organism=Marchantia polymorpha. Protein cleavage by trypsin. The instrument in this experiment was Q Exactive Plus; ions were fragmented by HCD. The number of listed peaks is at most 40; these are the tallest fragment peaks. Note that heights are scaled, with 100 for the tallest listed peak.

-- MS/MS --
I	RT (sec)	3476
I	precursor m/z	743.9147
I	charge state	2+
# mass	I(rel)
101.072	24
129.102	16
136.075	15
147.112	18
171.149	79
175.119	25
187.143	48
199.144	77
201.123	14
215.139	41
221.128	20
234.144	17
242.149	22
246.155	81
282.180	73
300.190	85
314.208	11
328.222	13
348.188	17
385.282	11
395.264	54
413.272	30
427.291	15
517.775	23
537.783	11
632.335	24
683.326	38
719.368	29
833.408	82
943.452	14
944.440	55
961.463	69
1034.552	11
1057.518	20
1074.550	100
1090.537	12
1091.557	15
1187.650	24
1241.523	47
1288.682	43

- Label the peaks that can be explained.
  147.11 y1, 234.14 y2, 348.19 y3, 632.34 y6, 719.37 y7, 833.41 y8, 961.46 y9, 1074.55 y10, 537.78 y10 2+, 1288.68 y12, 199.14 b2, 300.19 b3, 413.27 b4, 129.10 y1-H2O, 943.45 y9-H2O, 944.44 y9-NH3, 1057.52 y10-NH3, 282.18 b3-H2O, 395.26 b4-H2O, 171.15 a2, 385.28 a4, 187.14 internal-TI-CO, 201.12 internal-VT, 215.14 internal-TI, 242.15 internal-LQ, 314.21 internal-VTI, 328.22 internal-TIL, 427.29 internal-VTIL, 101.07 imm(Q)

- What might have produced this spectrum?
  VVTILQNSGNLNSK
Posterior probability: 99%

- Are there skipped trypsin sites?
  Zero.

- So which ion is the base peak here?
  m/z 1074.550 is assigned as y10, that is, the last 10 residues (LQNSGNLNSK), charge 1+.

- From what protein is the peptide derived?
  Importin N-terminal domain-containing protein (AXG93_613s1000, A0A176VM12), residues 53 to 66 (not unique: other genes encoding it, 1).

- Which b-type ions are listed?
  b2, b3 and b4.